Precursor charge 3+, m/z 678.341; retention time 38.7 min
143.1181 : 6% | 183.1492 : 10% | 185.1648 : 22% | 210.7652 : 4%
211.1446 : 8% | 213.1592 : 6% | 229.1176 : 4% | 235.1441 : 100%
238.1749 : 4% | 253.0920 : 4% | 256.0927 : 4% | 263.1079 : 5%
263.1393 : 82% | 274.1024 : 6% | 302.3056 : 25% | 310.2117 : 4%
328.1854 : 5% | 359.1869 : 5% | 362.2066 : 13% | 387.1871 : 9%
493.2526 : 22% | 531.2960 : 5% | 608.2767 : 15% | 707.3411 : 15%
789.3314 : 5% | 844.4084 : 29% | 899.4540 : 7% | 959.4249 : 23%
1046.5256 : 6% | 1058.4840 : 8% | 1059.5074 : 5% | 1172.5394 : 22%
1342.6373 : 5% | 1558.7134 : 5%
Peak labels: 185.1648: int. VI-CO; 213.1592: int. VI; 229.1176: int. ID; 235.1441: a2; 253.0920: int. DH; 256.0927: int. DTG-H2O; 263.1393: b2; 274.1024: int. DTG; 328.1854: int. VID; 362.2066: b3; 387.1871: int. IDTG; 493.2526: y4; 608.2767: y5; 707.3411: y6; 844.4084: y7; 959.4249: y8; 1058.4840: y9; 1172.5394: y10; 1342.6373: y12; 1558.7134: y14
Proposed peptide: VYVIDTGINVDHVDFNGR - 0.99
Calculated monoisotopic mass: 2032.0014 Da; Cleavages seen: 11 of 17; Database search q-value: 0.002; Protein match: Serine protease (G6F51_007963, A0A9P6Y836); Protein positions: 172-189; Species: Rhizopus oryzae; Neutral mass: 2032.001 Da

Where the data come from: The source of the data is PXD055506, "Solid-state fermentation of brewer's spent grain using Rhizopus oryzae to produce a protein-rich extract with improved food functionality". Organisms in this study: Hordeum vulgare and Rhizopus arrhizus. Sample conditions: treatment: solid-state fermentation with Rhizopus oryzae; material: brewer's spent grain. Proteolysis was carried out with trypsin. Mass spectrometer: Q Exactive HF. Fragmentation method: HCD.